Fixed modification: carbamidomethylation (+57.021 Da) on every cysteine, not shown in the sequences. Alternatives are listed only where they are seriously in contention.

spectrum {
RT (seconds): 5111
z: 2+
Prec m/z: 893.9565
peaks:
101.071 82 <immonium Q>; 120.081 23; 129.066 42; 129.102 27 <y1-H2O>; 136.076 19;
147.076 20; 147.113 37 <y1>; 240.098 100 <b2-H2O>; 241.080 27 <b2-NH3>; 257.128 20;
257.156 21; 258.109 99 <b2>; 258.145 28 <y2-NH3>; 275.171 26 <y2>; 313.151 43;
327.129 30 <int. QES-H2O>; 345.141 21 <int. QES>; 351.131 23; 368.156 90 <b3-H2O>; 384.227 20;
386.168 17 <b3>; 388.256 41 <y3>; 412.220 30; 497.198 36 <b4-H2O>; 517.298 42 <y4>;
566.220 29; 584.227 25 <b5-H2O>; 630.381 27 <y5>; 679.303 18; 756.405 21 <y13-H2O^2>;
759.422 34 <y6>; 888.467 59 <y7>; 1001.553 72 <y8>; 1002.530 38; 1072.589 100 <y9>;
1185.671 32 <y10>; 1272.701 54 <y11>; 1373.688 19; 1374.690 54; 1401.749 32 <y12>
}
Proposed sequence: EQQESLALEELELQK
Certainty: 0.99
Modifications: none
Theoretical neutral mass: 1785.8996 Da
Mass error: -0.7 ppm
Share of listed intensity explained: 73%
Bonds covered: 13 of 14
Observed mass: 1785.898 Da

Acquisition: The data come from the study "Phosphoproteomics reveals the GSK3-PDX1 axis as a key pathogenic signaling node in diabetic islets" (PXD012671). Species listed for the study: Homo sapiens and Mus musculus. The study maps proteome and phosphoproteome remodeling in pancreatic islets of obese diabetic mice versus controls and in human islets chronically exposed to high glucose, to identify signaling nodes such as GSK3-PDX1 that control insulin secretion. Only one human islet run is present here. The sample: material: pancreatic islets. Peptides were generated by digestion with trypsin. The peptide ions were fragmented by HCD; the mass spectrometer was Q Exactive.